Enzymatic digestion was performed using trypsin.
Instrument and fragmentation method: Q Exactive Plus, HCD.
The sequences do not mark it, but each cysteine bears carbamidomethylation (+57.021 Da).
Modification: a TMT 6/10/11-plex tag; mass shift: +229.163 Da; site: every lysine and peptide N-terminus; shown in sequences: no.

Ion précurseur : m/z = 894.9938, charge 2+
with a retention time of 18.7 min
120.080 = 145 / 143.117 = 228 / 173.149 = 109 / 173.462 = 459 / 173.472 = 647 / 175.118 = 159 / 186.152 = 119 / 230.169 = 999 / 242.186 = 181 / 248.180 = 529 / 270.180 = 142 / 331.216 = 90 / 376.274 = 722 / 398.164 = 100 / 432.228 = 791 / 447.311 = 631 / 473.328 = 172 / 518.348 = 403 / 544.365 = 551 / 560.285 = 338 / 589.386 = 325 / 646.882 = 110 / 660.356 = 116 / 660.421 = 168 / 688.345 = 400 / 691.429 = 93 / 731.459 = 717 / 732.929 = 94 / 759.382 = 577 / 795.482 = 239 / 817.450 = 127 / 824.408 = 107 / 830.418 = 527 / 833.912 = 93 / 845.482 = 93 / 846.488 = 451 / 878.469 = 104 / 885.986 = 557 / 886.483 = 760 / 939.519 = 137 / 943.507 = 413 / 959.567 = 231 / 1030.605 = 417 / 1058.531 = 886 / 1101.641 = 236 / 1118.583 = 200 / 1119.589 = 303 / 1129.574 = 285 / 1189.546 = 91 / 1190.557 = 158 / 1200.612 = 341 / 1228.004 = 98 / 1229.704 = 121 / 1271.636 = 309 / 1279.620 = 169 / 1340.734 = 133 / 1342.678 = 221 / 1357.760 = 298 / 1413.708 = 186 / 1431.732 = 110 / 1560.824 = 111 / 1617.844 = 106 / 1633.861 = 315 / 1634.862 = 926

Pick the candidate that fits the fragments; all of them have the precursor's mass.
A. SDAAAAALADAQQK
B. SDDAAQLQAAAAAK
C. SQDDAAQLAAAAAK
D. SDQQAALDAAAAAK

SDQQAALDAAAAAK, listed as D. For the b and y ions, the match counts are 4 for A, 14 for B, 14 for C and 24 for D.

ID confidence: 99%
Ions assigned:
whole tag: 230.17
b8: 1058.53
b2: 432.23
precursor-NH3++: 886.48
y1: 376.27
y6: 731.46
y2: 447.31
b5: 759.38
precursor-H2O++: 885.99
b6: 830.42
y7: 846.49
y9: 1030.61
b7: 943.51
y3: 518.35
b4: 688.35
b10: 1200.61
b3: 560.29
y4: 589.39
b11: 1271.64
y12: 1357.76
b9: 1129.57
y10: 1101.64
y8: 959.57
b12: 1342.68
b13: 1413.71
y5: 660.42
y12-NH3: 1340.73
y11: 1229.70